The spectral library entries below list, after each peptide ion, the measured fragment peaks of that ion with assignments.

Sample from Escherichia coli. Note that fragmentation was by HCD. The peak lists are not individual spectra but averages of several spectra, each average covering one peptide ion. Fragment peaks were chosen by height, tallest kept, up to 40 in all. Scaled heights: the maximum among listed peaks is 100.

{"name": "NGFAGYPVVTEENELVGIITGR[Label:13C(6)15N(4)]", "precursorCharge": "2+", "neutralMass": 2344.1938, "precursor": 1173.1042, "Mz": [90.095, 110.071, 120.081, 129.102, 136.075, 137.116, 169.097, 169.133, 185.127, 197.128, 198.087, 201.123, 216.097, 219.112, 226.118, 228.134, 231.112, 242.148, 291.097, 296.196, 320.123, 325.187, 331.140, 343.195, 402.176, 420.187, 430.171, 438.165, 448.182, 456.279, 509.202, 565.239, 626.385, 725.453, 838.537, 1081.623, 1210.664, 1440.754, 1539.822, 1735.942], "rel": [16, 36, 100, 17, 51, 16, 13, 48, 27, 52, 12, 15, 15, 16, 14, 13, 20, 18, 38, 17, 17, 16, 13, 19, 18, 19, 15, 28, 16, 30, 17, 13, 41, 18, 19, 15, 13, 23, 12, 31], "ion": ["", "", "Imm-F", "", "Imm-Y", "", "", "int(PV-CO)", "y1", "int(PV)", "", "int(VT)", "", "int(FA)", "", "", "", "y2", "", "int(PVV)", "", "y3-H2O", "", "y3", "", "", "b5-NH3", "", "", "y4", "", "", "y6", "y7", "y8", "y10", "y11", "y13", "y14", "y16"]}
Match probability: 0.99

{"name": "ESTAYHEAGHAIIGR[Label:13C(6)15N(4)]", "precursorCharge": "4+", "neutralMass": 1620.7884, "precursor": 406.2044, "Mz": [90.095, 93.045, 98.060, 101.071, 102.055, 110.072, 116.071, 120.081, 120.095, 126.055, 129.102, 136.076, 137.117, 145.097, 155.127, 157.134, 167.093, 167.104, 171.077, 173.129, 175.119, 181.061, 185.128, 207.113, 210.640, 224.125, 239.114, 242.149, 249.098, 252.619, 266.617, 267.108, 301.130, 355.233, 468.317, 533.284, 539.354, 733.434, 804.472, 933.516], "rel": [23, 6, 6, 8, 13, 100, 6, 17, 5, 20, 13, 45, 16, 8, 5, 8, 10, 8, 13, 13, 6, 5, 25, 7, 7, 7, 5, 10, 5, 7, 6, 7, 9, 22, 20, 7, 26, 5, 10, 8], "ion": ["", "", "", "", "a1", "Imm-H", "", "", "", "", "", "Imm-Y", "", "", "", "", "", "", "", "", "", "", "y1", "", "", "", "int(HE-CO)", "y2", "int(HE-H2O)", "", "", "int(HE)", "int(YH)", "y3", "y4", "", "y5", "y7", "y8", "y9"]}
Match probability: 0.99

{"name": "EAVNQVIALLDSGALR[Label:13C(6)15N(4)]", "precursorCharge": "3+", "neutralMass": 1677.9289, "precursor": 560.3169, "Mz": [101.071, 120.081, 132.077, 155.081, 157.133, 159.110, 167.103, 173.092, 183.076, 199.180, 201.087, 201.123, 214.118, 216.097, 226.082, 229.118, 242.077, 243.108, 254.149, 260.087, 280.187, 282.144, 300.155, 325.150, 331.124, 396.187, 413.213, 426.269, 495.287, 513.301, 524.245, 542.256, 610.316, 623.313, 624.309, 628.328, 641.325, 742.415, 854.495, 925.532], "rel": [8, 8, 8, 8, 19, 9, 15, 10, 7, 9, 15, 8, 10, 13, 11, 7, 11, 34, 7, 10, 20, 8, 8, 12, 13, 10, 8, 22, 6, 100, 28, 16, 10, 16, 8, 75, 10, 12, 13, 19], "ion": ["Imm-Q", "", "", "", "", "", "", "a2", "b2-H2O", "", "b2", "int(LD-CO)", "int(VN)", "int(SGA)", "", "int(LD)", "int(DSG-H2O)", "int(NQ)", "", "int(DSG)", "", "b3-H2O", "b3", "", "int(DSGA)", "b4-H2O", "int(AVNQ)", "y4", "y5-H2O", "y5", "b5-H2O", "b5", "y6-H2O", "b6-H2O", "b6-H2O 13C", "y6", "b6", "", "y8", "y9"]}
Match probability: 0.99